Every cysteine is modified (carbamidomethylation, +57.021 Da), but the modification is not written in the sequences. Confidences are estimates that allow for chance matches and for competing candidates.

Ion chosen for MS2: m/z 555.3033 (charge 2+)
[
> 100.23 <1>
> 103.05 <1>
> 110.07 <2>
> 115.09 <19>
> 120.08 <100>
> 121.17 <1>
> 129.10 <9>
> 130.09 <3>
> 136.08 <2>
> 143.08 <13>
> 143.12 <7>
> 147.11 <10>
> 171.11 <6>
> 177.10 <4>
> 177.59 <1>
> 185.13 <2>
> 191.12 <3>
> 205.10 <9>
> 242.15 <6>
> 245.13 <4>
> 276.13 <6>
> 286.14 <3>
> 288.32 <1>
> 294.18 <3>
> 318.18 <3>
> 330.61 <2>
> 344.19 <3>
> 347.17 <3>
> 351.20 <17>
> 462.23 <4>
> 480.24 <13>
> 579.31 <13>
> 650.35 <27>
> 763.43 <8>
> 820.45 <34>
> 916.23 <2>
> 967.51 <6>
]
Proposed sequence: AAFGLAVEGFK
Reliability: almost certain
Chemical formula: C53H80N12O14
Monoisotopic mass: 1108.5917 Da
Precursor mass error: +0.3 ppm
Intensity explained: 92%
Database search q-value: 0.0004
Protein match: Succinate dehydrogenase [ubiquinone] flavoprotein subunit, mitochondrial (DASC09_063460, A0AAV5QX09)
Precursor neutral mass: 1108.592 Da
Annotated peaks:
[
> 100.23 <1> none
> 103.05 <1> none
> 110.07 <2> none
> 115.09 <19> a2
> 120.08 <100> Imm-F
> 121.17 <1> none
> 129.10 <9> y1-18
> 130.09 <3> y1-17
> 136.08 <2> none
> 143.08 <13> b2
> 143.12 <7> int. GL-28
> 147.11 <10> y1
> 171.11 <6> int. GL
> 177.10 <4> int. FG-28
> 177.59 <1> none
> 185.13 <2> int. LA
> 191.12 <3> none
> 205.10 <9> int. FG
> 242.15 <6> int. GLA
> 245.13 <4> none
> 276.13 <6> int. AFG
> 286.14 <3> none
> 288.32 <1> none
> 294.18 <3> y2
> 318.18 <3> int. FGL
> 330.61 <2> none
> 344.19 <3> none
> 347.17 <3> b4
> 351.20 <17> y3
> 462.23 <4> y4-18
> 480.24 <13> y4
> 579.31 <13> y5
> 650.35 <27> y6
> 763.43 <8> y7
> 820.45 <34> y8
> 916.23 <2> none
> 967.51 <6> y9
]

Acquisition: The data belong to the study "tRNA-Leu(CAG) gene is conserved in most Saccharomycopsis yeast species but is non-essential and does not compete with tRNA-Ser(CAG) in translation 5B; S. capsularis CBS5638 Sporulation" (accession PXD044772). The sample comes from Saccharomycopsis capsularis. Recorded for this sample: strain: CBS5638; material: cells; treatment: sporulation; time: 24 days; medium: YM agar. Proteins were proteolysed with trypsin. MS/MS acquired on Q Exactive. Fragments with a clear isotope pattern were recalculated as singly charged ions.